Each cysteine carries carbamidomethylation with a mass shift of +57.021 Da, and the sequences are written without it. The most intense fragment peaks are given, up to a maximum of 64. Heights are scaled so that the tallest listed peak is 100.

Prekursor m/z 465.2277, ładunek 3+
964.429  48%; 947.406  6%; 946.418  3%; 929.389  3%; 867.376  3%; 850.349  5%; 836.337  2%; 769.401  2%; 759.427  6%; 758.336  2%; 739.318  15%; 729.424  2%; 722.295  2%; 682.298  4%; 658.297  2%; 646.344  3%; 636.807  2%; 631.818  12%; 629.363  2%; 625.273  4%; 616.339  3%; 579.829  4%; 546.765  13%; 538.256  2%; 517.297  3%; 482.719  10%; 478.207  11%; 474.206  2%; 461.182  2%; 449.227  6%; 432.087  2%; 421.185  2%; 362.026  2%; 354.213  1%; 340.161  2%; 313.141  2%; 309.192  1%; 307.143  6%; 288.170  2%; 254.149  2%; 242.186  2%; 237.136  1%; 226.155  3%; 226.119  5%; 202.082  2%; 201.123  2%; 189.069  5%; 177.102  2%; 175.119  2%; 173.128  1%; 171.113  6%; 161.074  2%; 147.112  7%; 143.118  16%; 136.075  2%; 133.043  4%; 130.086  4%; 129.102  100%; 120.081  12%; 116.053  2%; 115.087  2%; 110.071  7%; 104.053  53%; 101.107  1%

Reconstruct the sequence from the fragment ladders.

From precursor m/z 465.2277 and charge 3+, the neutral mass comes to 1392.661 Da.

Beginning at water plus a proton (19.018), read the y ions from the C-terminus:
y1 147.112: +128.094 = K
y2 307.143: +160.031 = C(+57.02)
y3 421.185: +114.042 = N
y4 478.207: +57.022 = G
y5 625.273: +147.066 = F
y6 682.298: +57.025 = G
y7 739.318: +57.020 = G
y8 867.376: +128.058 = Q
y9 964.429: +97.053 = P
How far from the last y ion to MH+? 429.24 = an unread stretch

Starting from a proton (1.007), the b series reads from the N-terminus:
b2 189.069: +188.062 = a gap that could be G + M, or S + T
b? 769.401: +580.332 = an unread stretch

b 189.069 plus y 964.429 differs from the neutral mass plus two protons by 241.18 = a gap that could be K + L/I

Combined: (188.062 Da)(241.18 Da)PQGGFGNCK. These steps give only the mass of each gap.

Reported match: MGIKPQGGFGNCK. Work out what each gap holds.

The gap of 188.062 is MG, calculated 188.062.
The gap of 241.18 is IK, calculated 241.179.
Peptide mass: 1392.664 Da (calculated).

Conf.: 99%
Peak assignments:
129.102	y1-H2O
104.053	immonium M
964.429	y9
143.118	int GI-CO
739.318	y7
546.765	y10^2
631.818	y12^2
120.081	immonium F
478.207	y4
482.719	y9^2
147.112	y1
307.143	y2
947.406	y9-NH3
171.113	int GI
226.119	int PQ
189.069	b2
850.349	y8-NH3
130.086	y1-NH3
625.273	y5
133.043	immonium C(cam)
682.298	y6
867.376	y8
226.155	int KP
242.186	int IK
538.256	y10-NH3^2
474.206	y9-NH3^2
161.074	a2
722.295	y7-NH3
340.161	int PQGG
461.182	y4-NH3
313.141	y5^2
421.185	y3
769.401	b8
101.107	immonium K
354.213	int KPQ